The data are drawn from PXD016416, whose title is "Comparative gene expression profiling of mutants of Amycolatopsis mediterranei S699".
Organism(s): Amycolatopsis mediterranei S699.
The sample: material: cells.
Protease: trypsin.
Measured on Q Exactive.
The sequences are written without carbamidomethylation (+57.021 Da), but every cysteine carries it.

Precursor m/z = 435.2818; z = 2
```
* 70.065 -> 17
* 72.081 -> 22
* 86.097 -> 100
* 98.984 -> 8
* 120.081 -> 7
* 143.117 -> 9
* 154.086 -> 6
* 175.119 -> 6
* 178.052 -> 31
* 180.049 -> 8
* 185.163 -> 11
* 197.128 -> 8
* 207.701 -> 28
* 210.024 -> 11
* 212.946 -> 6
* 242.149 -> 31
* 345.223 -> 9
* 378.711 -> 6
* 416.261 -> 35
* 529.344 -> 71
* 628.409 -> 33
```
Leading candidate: AGLVIAGLR (0.99)
Chemical formula: C39H72N12O10 | Precursor mass error: -0.4 ppm | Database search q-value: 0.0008 | Protein match: Glycosyl transferase (RAM_38040, A0A9R0P4J2) | Taxon: Amycolatopsis mediterranei | Neutral mass: 868.549 Da
What each peak is:
mz,ion
175.119,y1+
345.223,y3+
416.261,y4+
529.344,y5+
628.409,y6+
242.149,b3+
72.081,Imm-V
86.097,Imm-L/I